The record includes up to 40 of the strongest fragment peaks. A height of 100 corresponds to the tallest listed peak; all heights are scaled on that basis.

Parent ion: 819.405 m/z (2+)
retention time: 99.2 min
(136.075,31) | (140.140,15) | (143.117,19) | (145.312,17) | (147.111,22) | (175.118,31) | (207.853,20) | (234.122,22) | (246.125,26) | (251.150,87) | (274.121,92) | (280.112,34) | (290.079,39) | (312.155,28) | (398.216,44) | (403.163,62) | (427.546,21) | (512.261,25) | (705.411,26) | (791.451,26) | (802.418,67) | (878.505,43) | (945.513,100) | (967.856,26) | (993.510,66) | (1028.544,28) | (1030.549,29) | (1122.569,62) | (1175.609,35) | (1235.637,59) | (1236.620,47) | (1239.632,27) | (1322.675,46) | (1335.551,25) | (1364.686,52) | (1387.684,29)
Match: LC(cam)ELEDFVEDLKK, probability 99%
Theoretical neutral mass: 1636.8018 Da; Bonds covered: 6 of 12; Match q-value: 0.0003; From protein: Sickle tail protein homolog (KIAA1217, Q5T5P2); Protein positions: 725-737
Peak identities: [(147.11, "y1"), (246.13, "a2"), (274.12, "b2"), (403.16, "b3"), (878.51, "y7"), (993.51, "y8"), (1122.57, "y9"), (1235.64, "y10"), (1364.69, "y11")]

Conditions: This one is from Homo sapiens. Conditions of this sample: material: retinal pigment epithelium, organelle-enriched fraction; clinical group: early AMD (Minnesota Grading System stage 2). Proteins were cut into peptides with trypsin. Data were collected on Orbitrap Fusion Lumos.